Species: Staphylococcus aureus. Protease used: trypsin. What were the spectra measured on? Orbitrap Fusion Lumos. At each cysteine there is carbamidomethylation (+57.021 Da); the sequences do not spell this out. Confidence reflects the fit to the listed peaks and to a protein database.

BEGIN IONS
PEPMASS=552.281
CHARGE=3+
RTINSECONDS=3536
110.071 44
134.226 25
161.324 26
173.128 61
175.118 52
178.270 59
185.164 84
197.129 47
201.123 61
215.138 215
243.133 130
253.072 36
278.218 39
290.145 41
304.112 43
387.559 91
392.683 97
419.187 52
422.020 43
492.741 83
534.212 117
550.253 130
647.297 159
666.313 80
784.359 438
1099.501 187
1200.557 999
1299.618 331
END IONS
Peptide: ELIVTN[Deamidated]SIHLDEDR, 99%
Mods: deamidation on N6
Chemical formula: C70H115N19O27
Monoisotopic mass: 1653.8210 Da
Bonds covered: 11 of 13
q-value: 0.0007
Source protein: Ribose-phosphate pyrophosphokinase (prs, P65236)
Residues: 276-289
Measured neutral mass: 1653.821 Da
Stretches of unproven order: E1-L2, S7-I8
Ion assignments: 110.071 imm. H, 173.128 int(VT-CO), 175.118 y1, 201.123 int(VT), 215.138 a2, 243.133 b2, 290.145 y2, 304.112 int(TN[Deamidated]S), 392.683 y6^2, 419.187 y3, 492.741 y8^2, 534.212 y4, 550.253 y9^2, 647.297 y5, 784.359 y6, 1099.501 y9, 1200.557 y10, 1299.618 y11